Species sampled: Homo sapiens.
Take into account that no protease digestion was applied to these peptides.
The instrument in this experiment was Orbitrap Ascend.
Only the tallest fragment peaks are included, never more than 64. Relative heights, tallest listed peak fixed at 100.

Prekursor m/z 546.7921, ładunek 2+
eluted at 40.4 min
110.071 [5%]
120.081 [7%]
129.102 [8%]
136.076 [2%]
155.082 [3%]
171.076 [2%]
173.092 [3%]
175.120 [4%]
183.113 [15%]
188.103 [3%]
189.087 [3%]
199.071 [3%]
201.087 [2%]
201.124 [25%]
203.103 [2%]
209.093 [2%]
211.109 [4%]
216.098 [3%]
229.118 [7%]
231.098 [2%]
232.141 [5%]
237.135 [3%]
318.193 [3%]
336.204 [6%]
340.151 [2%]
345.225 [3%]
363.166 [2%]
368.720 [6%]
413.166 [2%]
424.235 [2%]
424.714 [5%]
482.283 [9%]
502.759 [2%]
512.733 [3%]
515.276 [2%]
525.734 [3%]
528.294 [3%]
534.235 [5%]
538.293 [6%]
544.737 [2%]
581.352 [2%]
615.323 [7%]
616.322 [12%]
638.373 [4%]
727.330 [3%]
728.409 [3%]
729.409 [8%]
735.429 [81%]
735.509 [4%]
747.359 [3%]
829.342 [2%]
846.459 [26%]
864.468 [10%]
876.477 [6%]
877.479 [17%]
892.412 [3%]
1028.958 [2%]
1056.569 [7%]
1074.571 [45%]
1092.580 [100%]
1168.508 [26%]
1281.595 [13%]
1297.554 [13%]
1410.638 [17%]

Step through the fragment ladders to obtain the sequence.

Precursor (2+) at m/z 546.7921: neutral mass 1091.570 Da.

The y-ion series, read from the C-terminus, with a start of 19.018 (water plus a proton):
y1 175.120: +156.102 = R
y2 232.141: +57.021 = G
y3 345.225: +113.084 = L/I
y4 482.283: +137.058 = H
y5 581.352: +99.069 = V
y6 638.373: +57.021 = G
y7 735.429: +97.056 = P
y8 864.468: +129.039 = E
Gap between the last y ion and the whole peptide (MH+): 228.11 = a gap that may be D + L/I, or E + V, or M + P (this step gives no order)

Putting the steps together: [228.11]EPGVHLGR. This is not a full sequence. Any L could be I.

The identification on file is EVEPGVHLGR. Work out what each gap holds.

228.11: EV, 228.111 by calculation
Whole peptide: calculated 1091.572 Da, measured 1091.570.

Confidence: high
Peak identities:
175.120: y1
232.141: y2
345.225: y3
482.283: y4
581.352: y5
638.373: y6
735.429: y7
864.468: y8
229.118: b2
846.459: y8-H2O
211.109: b2-H2O
340.151: b3-H2O
201.124: a2
1092.580: parent
110.071: immonium H